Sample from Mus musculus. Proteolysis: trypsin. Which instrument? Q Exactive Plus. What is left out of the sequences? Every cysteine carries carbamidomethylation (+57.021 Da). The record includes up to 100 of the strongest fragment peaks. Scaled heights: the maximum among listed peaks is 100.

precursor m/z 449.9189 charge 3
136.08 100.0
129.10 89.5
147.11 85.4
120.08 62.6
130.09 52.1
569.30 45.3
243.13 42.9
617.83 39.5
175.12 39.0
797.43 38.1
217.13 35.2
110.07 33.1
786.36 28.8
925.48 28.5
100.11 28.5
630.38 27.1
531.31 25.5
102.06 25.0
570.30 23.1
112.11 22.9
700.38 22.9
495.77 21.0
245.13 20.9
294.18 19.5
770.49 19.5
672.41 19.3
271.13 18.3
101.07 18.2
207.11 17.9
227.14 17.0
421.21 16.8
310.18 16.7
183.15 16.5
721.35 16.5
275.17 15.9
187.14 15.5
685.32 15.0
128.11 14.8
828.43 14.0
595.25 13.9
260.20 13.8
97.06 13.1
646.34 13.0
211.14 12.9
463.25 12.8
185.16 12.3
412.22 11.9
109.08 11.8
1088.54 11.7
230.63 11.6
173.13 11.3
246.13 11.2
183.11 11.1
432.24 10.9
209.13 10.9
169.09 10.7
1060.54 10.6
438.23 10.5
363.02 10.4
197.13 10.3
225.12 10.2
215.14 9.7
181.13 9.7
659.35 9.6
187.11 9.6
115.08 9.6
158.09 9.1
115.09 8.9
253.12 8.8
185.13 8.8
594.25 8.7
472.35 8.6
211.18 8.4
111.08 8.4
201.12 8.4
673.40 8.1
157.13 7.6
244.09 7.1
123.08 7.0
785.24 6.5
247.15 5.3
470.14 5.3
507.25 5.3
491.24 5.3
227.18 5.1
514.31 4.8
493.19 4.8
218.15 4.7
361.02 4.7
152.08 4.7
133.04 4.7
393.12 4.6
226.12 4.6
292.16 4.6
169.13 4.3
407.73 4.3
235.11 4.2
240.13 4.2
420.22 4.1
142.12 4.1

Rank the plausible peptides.
1) IPFIRPADQYK - secure

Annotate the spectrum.
147.11 is y1 +K, 310.18 is y2 +Y, 438.23 is y3 +Q, 721.35 is y6 +PAD, 495.77 is y8++ +IR, 569.30 is y9++ +F, 617.83 is y10++ +P, 412.22 is y10+++, 211.14 is b2 +IP, 129.10 is y1-H2O, 130.09 is y1-NH3, 292.16 is y2-H2O, 420.22 is y3-H2O, 421.21 is y3-NH3, 183.15 is a2, 514.31 is PFIR internal, 101.07 is imm Q, 120.08 is imm F, 136.08 is imm Y